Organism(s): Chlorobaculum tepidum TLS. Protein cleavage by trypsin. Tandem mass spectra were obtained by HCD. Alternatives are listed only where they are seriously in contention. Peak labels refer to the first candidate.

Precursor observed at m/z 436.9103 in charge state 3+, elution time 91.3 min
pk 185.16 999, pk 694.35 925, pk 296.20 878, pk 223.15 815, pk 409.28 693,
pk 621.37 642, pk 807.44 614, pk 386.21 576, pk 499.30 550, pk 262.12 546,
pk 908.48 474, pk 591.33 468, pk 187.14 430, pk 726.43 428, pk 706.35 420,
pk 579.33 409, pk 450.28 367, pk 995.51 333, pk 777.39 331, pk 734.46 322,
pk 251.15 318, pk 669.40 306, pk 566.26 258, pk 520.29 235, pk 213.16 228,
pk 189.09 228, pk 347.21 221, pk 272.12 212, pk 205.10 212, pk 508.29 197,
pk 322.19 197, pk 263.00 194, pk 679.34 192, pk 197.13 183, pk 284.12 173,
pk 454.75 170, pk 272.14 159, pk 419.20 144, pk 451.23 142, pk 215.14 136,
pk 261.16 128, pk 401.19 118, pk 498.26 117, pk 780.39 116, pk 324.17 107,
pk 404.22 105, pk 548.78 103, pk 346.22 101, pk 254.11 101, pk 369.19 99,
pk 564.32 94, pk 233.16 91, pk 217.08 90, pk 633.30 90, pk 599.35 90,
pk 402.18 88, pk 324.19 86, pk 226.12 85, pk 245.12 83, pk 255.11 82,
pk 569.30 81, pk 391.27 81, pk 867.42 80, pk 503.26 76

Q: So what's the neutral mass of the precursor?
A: (m/z − 1.00728) × 3 = 1307.709 Da.

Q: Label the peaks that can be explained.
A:
ion	m/z
y3	450.28
y4	579.33
y5	694.35
y6	807.44
y6^2	404.22
y7	908.48
y7^2	454.75
y8	995.51
y8^2	498.26
y9^2	548.78
b2	213.16
b3-18	296.20
a2	185.16

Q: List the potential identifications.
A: {"VITSTLDEFRK": "99%"}